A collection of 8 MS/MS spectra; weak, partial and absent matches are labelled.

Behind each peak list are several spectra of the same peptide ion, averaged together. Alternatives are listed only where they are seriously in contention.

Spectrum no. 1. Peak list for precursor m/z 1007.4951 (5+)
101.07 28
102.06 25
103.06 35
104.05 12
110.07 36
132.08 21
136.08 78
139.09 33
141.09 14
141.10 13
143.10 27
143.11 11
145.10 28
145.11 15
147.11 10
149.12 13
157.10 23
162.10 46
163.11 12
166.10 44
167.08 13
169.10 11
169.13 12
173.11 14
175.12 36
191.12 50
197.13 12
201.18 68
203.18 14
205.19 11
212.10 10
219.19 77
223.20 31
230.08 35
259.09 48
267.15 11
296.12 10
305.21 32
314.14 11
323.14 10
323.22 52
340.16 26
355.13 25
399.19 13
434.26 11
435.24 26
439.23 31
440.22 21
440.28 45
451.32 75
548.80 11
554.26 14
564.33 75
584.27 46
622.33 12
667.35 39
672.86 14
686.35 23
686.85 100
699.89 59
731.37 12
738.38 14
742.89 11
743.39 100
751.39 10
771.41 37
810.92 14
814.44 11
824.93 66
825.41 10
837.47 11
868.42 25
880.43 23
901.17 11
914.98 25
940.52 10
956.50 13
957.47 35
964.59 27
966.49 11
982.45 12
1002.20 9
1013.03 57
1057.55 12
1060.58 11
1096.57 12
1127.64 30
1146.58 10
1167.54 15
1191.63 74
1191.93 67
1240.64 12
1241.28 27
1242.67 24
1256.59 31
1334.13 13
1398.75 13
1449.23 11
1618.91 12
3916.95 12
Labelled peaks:
  175.12 y1
  435.24 y3
  434.26 y4^2+
  964.59 y5
  1127.64 y6
  564.33 y6^2+
  1242.67 y7
  1398.75 y9
  699.89 y9^2+
  914.98 y13^2+
  1013.03 y15^2+
  738.38 y17^3+
  1057.55 y25^3+
  101.07 imm. Q
  102.06 imm. E
  136.08 imm. Y
  305.21 tag ion
Top candidate: [iTRAQ8plex]-NPQVDIAEDN[Deamidated]AFFPSEYSLSQYTSPVSDLDGVDYPK[iTRAQ8plex]PYR (uncertain) or [iTRAQ8plex]-N[Deamidated]PQVDIAEDNAFFPSEYSLSQYTSPVSDLDGVDYPK[iTRAQ8plex]PYR (uncertain)
Too few site-determining ions to place the modification firmly.
Source protein: Protein/nucleic acid deglycase 1 (hchA, P31658)
Position in protein: 8-46

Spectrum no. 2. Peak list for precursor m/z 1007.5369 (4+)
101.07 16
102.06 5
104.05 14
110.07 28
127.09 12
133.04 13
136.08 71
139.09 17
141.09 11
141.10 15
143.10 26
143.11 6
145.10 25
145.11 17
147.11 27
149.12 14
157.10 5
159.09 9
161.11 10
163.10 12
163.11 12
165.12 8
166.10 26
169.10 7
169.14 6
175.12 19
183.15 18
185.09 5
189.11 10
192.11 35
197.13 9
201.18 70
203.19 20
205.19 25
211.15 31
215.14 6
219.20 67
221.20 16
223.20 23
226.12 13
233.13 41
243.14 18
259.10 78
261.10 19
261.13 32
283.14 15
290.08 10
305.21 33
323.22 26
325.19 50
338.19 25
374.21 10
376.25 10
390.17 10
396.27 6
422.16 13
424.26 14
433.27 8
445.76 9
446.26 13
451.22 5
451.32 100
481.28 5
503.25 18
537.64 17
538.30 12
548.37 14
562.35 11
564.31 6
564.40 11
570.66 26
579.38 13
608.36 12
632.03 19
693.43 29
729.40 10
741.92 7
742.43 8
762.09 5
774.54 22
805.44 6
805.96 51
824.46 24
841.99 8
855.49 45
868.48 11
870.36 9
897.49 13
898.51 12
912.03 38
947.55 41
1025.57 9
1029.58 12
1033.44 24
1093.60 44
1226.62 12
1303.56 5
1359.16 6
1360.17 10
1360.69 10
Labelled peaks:
  451.32 y1
  579.38 y2
  693.43 y3
  824.46 y4
  1226.62 y7
  741.92 b7^2+
  805.96 b8^2+
  537.64 b8^3+
  855.49 b9^2+
  570.66 b9^3+
  912.03 b10^2+
  608.36 b10^3+
  947.55 b11^2+
  632.03 b11^3+
  1093.60 b13^2+
  729.40 b13^3+
  562.35 y2-NH3
  338.19 int(LSH)
  374.21 int(PYL)
  390.17 int(YEP)
  503.25 int(EPYL)
  101.07 imm. Q
  102.06 imm. E
  104.05 imm. M
  110.07 imm. H
  133.04 imm. C(cam)
  136.08 imm. Y
  305.21 tag ion
  742.43 b7^2+ iso1
Top candidate: [iTRAQ8plex]-K[iTRAQ8plex]LSHTC[Carbamidomethyl]FQVLAYEPYLELC[Carbamidomethyl]EIMNQK[iTRAQ8plex] (probable)
Theoretical neutral mass: 4026.1185 Da
Source protein: 4-aminobutyrate aminotransferase GabT (gabT, P22256)
Position in protein: 72-96

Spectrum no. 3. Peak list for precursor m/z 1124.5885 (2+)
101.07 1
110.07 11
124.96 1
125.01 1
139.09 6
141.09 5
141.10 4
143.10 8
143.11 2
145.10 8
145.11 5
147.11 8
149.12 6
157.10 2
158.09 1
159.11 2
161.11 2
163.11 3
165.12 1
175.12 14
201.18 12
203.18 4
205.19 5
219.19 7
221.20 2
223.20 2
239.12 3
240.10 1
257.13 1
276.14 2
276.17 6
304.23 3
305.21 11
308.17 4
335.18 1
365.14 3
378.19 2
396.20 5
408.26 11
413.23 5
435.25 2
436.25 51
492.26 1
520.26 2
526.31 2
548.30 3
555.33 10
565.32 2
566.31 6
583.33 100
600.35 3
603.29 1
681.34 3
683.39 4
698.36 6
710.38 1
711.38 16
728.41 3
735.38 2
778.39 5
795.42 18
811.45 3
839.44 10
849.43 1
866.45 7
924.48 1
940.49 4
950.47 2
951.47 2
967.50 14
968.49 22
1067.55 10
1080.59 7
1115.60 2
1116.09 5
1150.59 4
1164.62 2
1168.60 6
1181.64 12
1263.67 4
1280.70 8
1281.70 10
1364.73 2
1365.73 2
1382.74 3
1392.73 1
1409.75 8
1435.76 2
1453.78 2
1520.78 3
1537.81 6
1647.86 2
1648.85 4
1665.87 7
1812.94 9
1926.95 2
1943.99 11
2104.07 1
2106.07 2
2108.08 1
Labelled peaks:
  175.12 y1
  276.17 y2
  413.23 y3
  526.31 y4
  698.36 y6
  795.42 y7
  866.45 y8
  967.50 y9
  1080.59 y10
  1181.64 y11
  1280.70 y12
  1409.75 y13
  1537.81 y14
  1812.94 y16
  436.25 b1
  711.38 b3
  839.44 b4
  968.49 b5
  1067.55 b6
  1168.60 b7
  1281.70 b8
  1382.74 b9
  1453.78 b10
  1665.87 b12
  158.09 y1-NH3
  396.20 y3-NH3
  566.31 y5-NH3
  681.34 y6-NH3
  778.39 y7-NH3
  849.43 y8-NH3
  1164.62 y11-NH3
  1392.73 y13-NH3
  1520.78 y14-NH3
  950.47 b5-H2O
  951.47 b5-NH3
  1150.59 b7-H2O
  1263.67 b8-H2O
  1364.73 b9-H2O
  1365.73 b9-NH3
  1435.76 b10-H2O
  1647.86 b12-H2O
  1648.85 b12-NH3
  408.26 a1
  555.33 a2
  683.39 a3
  811.45 a4
  940.49 a5
  1115.60 parent-H2O^2+
  1116.09 parent-NH3^2+
  239.12 int(HT)
  257.13 int(QQ)
  276.14 int(FQ)
  308.17 int(GLH)
  520.26 int(PN[Deamidated]GLH)
  101.07 imm. Q
  110.07 imm. H
  305.21 tag ion
Top candidate: [iTRAQ8plex]-MFQQEVTITAPN[Deamidated]GLHTR (secure)
Theoretical neutral mass: 2247.1625 Da
Source protein: Phosphocarrier protein HPr (ptsH, P0AA04)
Position in protein: 1-17

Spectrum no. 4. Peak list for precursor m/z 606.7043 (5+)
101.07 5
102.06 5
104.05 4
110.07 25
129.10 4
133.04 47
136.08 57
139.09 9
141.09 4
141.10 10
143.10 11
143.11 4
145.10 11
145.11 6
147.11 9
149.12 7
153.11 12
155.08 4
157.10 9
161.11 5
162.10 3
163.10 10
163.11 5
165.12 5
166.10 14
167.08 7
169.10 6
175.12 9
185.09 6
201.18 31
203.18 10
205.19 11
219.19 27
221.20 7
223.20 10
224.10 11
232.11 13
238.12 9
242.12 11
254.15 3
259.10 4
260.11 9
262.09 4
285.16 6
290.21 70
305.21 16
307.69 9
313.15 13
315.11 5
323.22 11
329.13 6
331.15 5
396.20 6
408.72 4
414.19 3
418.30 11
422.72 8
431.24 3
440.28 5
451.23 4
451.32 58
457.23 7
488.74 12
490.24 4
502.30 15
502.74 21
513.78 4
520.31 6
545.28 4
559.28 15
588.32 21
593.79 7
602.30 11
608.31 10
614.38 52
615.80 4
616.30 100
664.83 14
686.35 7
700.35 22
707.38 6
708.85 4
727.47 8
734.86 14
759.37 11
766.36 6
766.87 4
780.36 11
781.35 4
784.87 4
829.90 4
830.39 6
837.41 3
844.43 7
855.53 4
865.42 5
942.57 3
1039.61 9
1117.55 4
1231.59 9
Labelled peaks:
  451.32 y1
  614.38 y2
  307.69 y2^2+
  727.47 y3
  855.53 y5
  942.57 y6
  1039.61 y7
  520.31 y7^2+
  418.30 b1
  707.38 b3
  844.43 b4
  422.72 b4^2+
  502.74 b5^2+
  1117.55 b6
  559.28 b6^2+
  1231.59 b7
  616.30 b7^2+
  664.83 b8^2+
  700.35 b9^2+
  780.36 b10^2+
  829.90 b11^2+
  865.42 b12^2+
  141.10 int(PA-CO)
  157.10 int(PS-CO)
  167.08 int(PS-H2O)
  169.10 int(PA)
  185.09 int(PS)
  224.10 int(PSG-H2O)
  232.11 int(C[Carbamidomethyl]V-CO)
  242.12 int(PSG)
  260.11 int(C[Carbamidomethyl]V)
  262.09 int(TC[Carbamidomethyl])
  313.15 int(PSGA)
  329.13 int(PAC[Carbamidomethyl])
  331.15 int(AC[Carbamidomethyl]V)
  102.06 imm. E
  110.07 imm. H
  133.04 imm. C(cam)
  136.08 imm. Y
  305.21 tag ion
  830.39 b11^2+ iso1
Top candidate: [iTRAQ8plex]-LC[Carbamidomethyl]EHC[Carbamidomethyl]LNPAC[Carbamidomethyl]VATC[Carbamidomethyl]PSGAIYK[iTRAQ8plex] (secure)
Theoretical neutral mass: 3028.4852 Da
Source protein: Respiratory nitrate reductase 1 beta chain (narH, P11349)
Position in protein: 183-203

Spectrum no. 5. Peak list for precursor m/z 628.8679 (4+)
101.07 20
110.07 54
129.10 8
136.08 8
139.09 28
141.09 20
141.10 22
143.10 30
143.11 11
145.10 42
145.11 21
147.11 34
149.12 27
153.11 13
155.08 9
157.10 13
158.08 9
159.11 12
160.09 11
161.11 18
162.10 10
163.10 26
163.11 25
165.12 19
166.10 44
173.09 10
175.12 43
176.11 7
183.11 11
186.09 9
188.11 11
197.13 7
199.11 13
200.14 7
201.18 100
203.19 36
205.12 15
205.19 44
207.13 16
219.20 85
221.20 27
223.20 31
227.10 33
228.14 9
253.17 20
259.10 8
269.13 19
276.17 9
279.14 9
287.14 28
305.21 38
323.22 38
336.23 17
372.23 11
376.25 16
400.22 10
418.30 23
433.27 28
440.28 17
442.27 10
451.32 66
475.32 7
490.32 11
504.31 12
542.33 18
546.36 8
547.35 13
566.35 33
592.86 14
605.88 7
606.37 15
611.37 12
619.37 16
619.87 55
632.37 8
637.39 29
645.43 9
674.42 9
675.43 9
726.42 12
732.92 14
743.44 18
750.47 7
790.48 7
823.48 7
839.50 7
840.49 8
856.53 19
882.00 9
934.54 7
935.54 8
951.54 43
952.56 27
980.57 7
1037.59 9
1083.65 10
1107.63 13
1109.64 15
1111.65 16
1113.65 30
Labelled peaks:
  451.32 y1
  566.35 y2
  637.39 y3
  750.47 y4
  935.54 y6
  433.27 b1
  504.31 b2
  632.37 b3
  619.87 b6^2+
  732.92 b8^2+
  882.00 b11^2+
  619.37 y3-H2O
  611.37 b6-NH3^2+
  101.07 imm. Q
  305.21 tag ion
Top candidate: [iTRAQ8plex]-QAQSSK[iTRAQ8plex]PEIGQLADK[iTRAQ8plex] (probable)
Theoretical neutral mass: 2511.4425 Da
Source protein: Copper-exporting P-type ATPase (copA, Q59385)
Position in protein: 421-435

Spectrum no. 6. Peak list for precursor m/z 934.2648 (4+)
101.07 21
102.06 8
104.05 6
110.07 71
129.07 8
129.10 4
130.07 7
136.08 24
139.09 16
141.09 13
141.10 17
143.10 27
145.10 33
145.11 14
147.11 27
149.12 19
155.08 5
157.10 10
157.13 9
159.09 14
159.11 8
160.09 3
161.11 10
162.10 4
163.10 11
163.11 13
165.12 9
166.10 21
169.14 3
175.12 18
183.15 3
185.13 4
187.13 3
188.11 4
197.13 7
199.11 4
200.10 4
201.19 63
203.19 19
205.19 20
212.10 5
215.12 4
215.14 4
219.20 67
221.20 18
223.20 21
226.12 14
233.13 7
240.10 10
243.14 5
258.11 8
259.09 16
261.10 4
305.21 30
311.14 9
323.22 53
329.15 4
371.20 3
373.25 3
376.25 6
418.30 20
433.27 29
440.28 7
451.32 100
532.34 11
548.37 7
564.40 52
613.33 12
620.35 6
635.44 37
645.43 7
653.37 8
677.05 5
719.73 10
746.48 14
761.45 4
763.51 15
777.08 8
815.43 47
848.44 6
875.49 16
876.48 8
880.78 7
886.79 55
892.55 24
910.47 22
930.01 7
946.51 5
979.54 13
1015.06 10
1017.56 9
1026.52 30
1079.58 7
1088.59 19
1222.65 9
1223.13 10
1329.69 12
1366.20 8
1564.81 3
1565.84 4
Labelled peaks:
  451.32 y1
  564.40 y2
  635.44 y3
  433.27 b1
  532.34 b2
  645.43 b3
  875.49 b5
  946.51 b6
  1017.56 b7
  1088.59 b8
  613.33 b9^2+
  930.01 parent-NH3^4+
  258.11 int(DAA)
  329.15 int(DAAA)
  746.48 int(AIEK[iTRAQ8plex])
  101.07 imm. Q
  102.06 imm. E
  110.07 imm. H
  305.21 tag ion
  876.48 b5 iso1
Top candidate: [iTRAQ8plex]-QVIDDAAAHLSEVAQGDDVDAIEK[iTRAQ8plex]AIK[iTRAQ8plex] (probable)
Theoretical neutral mass: 3733.0302 Da

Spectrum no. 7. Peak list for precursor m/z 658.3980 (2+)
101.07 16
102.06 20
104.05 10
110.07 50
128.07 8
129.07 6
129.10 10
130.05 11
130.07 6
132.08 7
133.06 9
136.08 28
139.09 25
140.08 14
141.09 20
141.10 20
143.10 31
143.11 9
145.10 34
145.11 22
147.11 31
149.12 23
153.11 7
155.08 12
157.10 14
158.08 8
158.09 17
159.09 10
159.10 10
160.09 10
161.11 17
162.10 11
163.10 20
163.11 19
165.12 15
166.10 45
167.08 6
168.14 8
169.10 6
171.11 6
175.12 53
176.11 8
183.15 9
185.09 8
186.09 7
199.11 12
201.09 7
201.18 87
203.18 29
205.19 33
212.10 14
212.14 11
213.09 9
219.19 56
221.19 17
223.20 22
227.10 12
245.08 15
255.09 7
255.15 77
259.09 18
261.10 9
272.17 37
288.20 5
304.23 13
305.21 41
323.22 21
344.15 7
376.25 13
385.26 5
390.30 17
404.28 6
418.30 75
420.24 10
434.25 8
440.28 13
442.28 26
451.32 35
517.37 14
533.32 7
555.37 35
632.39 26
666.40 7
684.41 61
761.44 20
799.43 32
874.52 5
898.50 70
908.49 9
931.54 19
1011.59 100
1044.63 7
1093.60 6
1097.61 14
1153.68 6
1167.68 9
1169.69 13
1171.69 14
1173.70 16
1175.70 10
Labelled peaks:
  175.12 y1
  272.17 y2
  385.26 y3
  442.28 y4
  555.37 y5
  684.41 y6
  799.43 y7
  898.50 y8
  418.30 b1
  517.37 b2
  632.39 b3
  761.44 b4
  874.52 b5
  931.54 b6
  1044.63 b7
  158.09 y1-NH3
  255.15 y2-NH3
  666.40 y6-H2O
  390.30 a1
  344.15 int(VDE)
  102.06 imm. E
  305.21 tag ion
Top candidate: [iTRAQ8plex]-IVDEIGLPR (secure)
Theoretical neutral mass: 1314.7814 Da
Source protein: Lactaldehyde dehydrogenase (aldA, P25553)
Position in protein: 191-199

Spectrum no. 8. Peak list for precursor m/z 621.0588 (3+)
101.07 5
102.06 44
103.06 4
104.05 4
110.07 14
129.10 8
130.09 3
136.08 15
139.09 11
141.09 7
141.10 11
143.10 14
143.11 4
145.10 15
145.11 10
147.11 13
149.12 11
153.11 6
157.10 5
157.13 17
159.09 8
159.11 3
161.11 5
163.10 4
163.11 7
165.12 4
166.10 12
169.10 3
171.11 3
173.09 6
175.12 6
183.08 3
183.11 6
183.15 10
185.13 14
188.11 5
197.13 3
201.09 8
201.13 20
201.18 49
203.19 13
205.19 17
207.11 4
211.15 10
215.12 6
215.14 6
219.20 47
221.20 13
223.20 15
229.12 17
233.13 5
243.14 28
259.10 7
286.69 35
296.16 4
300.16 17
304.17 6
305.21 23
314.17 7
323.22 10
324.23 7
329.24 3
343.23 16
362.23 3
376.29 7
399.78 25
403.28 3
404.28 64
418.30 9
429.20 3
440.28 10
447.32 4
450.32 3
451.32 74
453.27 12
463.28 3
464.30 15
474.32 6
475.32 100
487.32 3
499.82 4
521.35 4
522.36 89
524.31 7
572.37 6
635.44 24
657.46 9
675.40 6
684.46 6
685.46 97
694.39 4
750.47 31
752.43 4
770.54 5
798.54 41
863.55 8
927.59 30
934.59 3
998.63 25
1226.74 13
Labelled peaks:
  451.32 y1
  522.36 y2
  635.44 y3
  750.47 y4
  863.55 y5
  934.59 y6
  404.28 b1
  475.32 b2
  572.37 b3
  685.46 b4
  798.54 b5
  927.59 b6
  998.63 b7
  1226.74 b9
  376.29 a1
  447.32 a2
  657.46 a4
  770.54 a5
  141.10 int(AP-CO)
  157.13 int(AL-CO)
  169.10 int(AP)
  173.09 int(EA-CO)
  183.08 int(EA-H2O)
  183.15 int(PL-CO)
  185.13 int(AL)
  201.09 int(EA)
  201.13 int(LD-CO)
  211.15 int(PL)
  215.14 int(LE-CO)
  229.12 int(LD)
  243.14 int(LE)
  296.16 int(LEA-H2O)
  300.16 int(ALD)
  314.17 int(LEA)
  324.23 int(PLL)
  429.20 int(EALD)
  453.27 int(PLLE)
  524.31 int(PLLEA)
  102.06 imm. E
  305.21 tag ion
Top candidate: [iTRAQ8plex]-VAPLLEALDIAK[iTRAQ8plex] (secure)
Theoretical neutral mass: 1860.1546 Da
Source protein: Phosphoglycolate phosphatase (gph, P32662)
Position in protein: 141-152

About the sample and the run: Sample organism: Escherichia coli. Which fragmentation method? HCD.